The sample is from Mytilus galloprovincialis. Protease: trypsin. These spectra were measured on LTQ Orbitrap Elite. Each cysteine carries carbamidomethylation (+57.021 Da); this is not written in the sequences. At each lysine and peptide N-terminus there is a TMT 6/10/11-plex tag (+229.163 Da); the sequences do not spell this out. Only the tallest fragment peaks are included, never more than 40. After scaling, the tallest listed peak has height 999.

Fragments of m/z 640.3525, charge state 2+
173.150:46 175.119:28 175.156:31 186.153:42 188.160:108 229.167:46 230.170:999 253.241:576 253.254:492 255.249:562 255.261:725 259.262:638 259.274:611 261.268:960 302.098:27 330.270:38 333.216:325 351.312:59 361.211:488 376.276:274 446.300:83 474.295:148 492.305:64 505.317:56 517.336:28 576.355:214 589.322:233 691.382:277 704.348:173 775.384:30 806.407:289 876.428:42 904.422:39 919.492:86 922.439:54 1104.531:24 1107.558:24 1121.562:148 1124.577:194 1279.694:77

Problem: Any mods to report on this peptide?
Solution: No, none to report.

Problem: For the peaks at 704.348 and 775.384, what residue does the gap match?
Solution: The difference is 71.036, which corresponds to alanine (A), residue mass 71.037.

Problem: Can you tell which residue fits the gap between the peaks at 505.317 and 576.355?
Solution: Gap: 71.038 | Match: alanine (A) | Residue mass: 71.037

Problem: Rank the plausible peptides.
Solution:
#1 MVEDAEK | 98%

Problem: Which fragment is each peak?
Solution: 230.170: whole tag; 361.211: b1; 333.216: a1; 691.382: y4; 376.276: y1; 589.322: b3; 576.355: y3; 704.348: b4; 919.492: y6; 1279.694: precursor; 505.317: y2; 876.428: a6; 904.422: b6; 775.384: b5

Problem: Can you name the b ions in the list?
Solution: b1, b3, b4, b5 and b6.

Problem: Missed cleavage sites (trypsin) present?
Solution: No.

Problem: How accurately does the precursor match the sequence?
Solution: Theoretical m/z = 640.3520, thus error = +0.7 ppm.

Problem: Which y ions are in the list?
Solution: y1, y2, y3, y4 and y6.